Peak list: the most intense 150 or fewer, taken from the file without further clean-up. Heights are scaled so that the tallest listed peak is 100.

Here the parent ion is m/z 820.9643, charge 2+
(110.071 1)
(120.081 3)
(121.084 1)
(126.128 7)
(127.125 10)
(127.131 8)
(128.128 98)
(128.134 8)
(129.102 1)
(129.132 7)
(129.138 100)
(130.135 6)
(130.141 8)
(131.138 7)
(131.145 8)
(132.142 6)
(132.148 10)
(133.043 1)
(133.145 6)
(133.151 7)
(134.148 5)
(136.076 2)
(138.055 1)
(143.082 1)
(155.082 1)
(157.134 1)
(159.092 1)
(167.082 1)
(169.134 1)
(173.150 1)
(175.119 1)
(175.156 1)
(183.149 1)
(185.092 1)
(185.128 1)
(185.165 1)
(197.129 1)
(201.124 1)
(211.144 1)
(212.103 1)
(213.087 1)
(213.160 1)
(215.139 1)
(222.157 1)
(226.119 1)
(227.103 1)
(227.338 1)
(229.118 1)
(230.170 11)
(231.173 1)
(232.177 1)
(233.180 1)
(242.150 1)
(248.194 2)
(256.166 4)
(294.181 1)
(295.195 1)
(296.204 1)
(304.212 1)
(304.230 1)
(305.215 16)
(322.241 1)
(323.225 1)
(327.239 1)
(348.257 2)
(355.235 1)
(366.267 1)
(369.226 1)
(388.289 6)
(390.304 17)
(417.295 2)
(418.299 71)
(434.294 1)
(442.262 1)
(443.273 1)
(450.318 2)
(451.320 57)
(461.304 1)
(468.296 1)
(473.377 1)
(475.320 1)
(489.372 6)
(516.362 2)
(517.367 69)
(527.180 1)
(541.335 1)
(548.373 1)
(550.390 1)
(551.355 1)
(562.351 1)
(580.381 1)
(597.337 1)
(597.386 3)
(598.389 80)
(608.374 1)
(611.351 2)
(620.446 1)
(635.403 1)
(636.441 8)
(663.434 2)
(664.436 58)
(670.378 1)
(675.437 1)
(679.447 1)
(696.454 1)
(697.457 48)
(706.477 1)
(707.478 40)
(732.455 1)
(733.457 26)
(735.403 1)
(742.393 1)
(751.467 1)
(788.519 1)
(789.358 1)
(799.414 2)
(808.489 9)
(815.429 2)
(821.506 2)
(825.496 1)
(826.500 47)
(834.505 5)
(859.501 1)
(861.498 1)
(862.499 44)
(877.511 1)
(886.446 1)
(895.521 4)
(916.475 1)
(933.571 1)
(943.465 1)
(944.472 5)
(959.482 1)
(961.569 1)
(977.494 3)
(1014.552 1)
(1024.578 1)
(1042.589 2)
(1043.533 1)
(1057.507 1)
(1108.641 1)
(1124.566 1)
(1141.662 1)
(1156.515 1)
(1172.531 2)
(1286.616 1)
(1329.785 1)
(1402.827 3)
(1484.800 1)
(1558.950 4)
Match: (+304.21)-LVFC(+47.98)EVFK(+304.21) (probable, 90%)
Elemental formula: C64[13C]14H123N11[15N]4O20S
Calculated monoisotopic mass: 1639.9141 Da
Bonds covered: 7 of 7
Neutral mass: 1639.914 Da
Ion assignments:
m/z 120.081: imm F
m/z 121.084: imm F isotope
m/z 126.128: reporter ion
m/z 127.125: reporter ion
m/z 127.131: reporter ion
m/z 128.128: reporter ion
m/z 128.134: reporter ion
m/z 129.132: reporter ion
m/z 129.138: reporter ion
m/z 130.135: reporter ion
m/z 130.141: reporter ion
m/z 131.138: reporter ion
m/z 131.145: reporter ion
m/z 132.142: reporter ion
m/z 132.148: reporter ion
m/z 133.145: reporter ion
m/z 133.151: reporter ion
m/z 134.148: reporter ion
m/z 201.124: int. EV-CO
m/z 229.118: int. EV
m/z 305.215: cleaved tag
m/z 390.304: a1
m/z 418.299: b1
m/z 434.294: y1-NH3
m/z 451.320: y1
m/z 489.372: a2
m/z 517.367: b2
m/z 527.180: int. VFC(+47.98)E
m/z 580.381: y2-H2O
m/z 598.389: y2
m/z 636.441: a3
m/z 664.436: b3
m/z 679.447: y3-H2O
m/z 697.457: y3
m/z 808.489: y4-H2O
m/z 815.429: b4
m/z 826.500: y4
m/z 916.475: a5
m/z 944.472: b5
m/z 959.482: y5-H2O
m/z 977.494: y5
m/z 1043.533: b6
m/z 1124.566: y6

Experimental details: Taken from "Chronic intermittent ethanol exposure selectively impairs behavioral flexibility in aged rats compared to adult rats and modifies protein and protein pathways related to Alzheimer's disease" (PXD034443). Sampled organism(s): Rattus norvegicus. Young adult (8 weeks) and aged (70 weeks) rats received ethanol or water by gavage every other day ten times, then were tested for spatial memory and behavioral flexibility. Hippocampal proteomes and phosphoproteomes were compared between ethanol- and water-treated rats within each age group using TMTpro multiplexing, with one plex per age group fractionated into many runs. The digestion used trypsin. Spectrometer: Q Exactive HF.